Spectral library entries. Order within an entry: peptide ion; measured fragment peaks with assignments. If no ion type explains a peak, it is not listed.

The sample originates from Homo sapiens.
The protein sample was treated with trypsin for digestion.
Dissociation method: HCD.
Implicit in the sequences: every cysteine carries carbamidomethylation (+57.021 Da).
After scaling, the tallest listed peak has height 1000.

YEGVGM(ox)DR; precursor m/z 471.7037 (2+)
102.056  111 (imm(E)) | 104.054  70 (imm(M)) | 112.088  106 (imm(R-NH3)) | 136.076  1000 (imm(Y)) | 157.109  169 (y1-H2O) | 158.093  84 (y1-NH3) | 175.119  604 (y1) | 265.118  486 (a2)
293.113  181 (b2) | 350.135  102 (b3) | 430.205  119 (y4-CH4SO) | 494.203  193 (y4) | 529.276  83 (y5-CH4SO) | 586.295  551 (y6-CH4SO) | 650.293  476 (y6) | 715.334  126 (y7-CH4SO)
779.337  127 (y7)
Probability: 0.98

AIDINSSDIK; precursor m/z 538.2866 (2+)
129.103  296 (y1-H2O) | 130.087  109 (y1-NH3) | 147.113  193 (y1) | 157.134  1000 (a2) | 185.129  241 (b2) | 260.198  159 (y2) | 300.156  254 (b3) | 343.163  40 (internal DIN)
404.141  73 (internal NSSD) | 430.194  36 (internal DINS) | 462.253  60 (y4) | 549.290  90 (y5) | 663.331  288 (y6) | 776.416  175 (y7) | 891.443  696 (y8)
Probability: 0.99

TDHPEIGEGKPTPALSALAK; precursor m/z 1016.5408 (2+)
110.071  131 (imm(H)) | 336.130  127 (b3-H2O) | 354.141  559 (b3) | 402.272  110 (y4) | 489.304  142 (y5) | 553.336  70 (internal PALSAL) | 580.238  188 (b5) | 665.330  77 (a6)
693.316  272 (b6) | 770.481  161 (y8) | 839.976  1000 (y17++) | 842.432  85 (b17-H2O++) | 851.430  144 (b17++) | 879.390  208 (b8) | 899.494  287 (y18-H2O++) | 907.966  238 (b18++)
908.496  882 (y18++) | 934.482  111 (b19-H2O++) | 943.478  276 (b19++) | 968.573  424 (y10) | 1007.538  257 (parent-H2O++) | 1064.497  278 (b10) | 1153.696  157 (y12) | 1262.614  75 (b12)
1339.774  307 (y14) | 1452.830  120 (y15) | 1678.950  366 (y17)
Probability: 0.99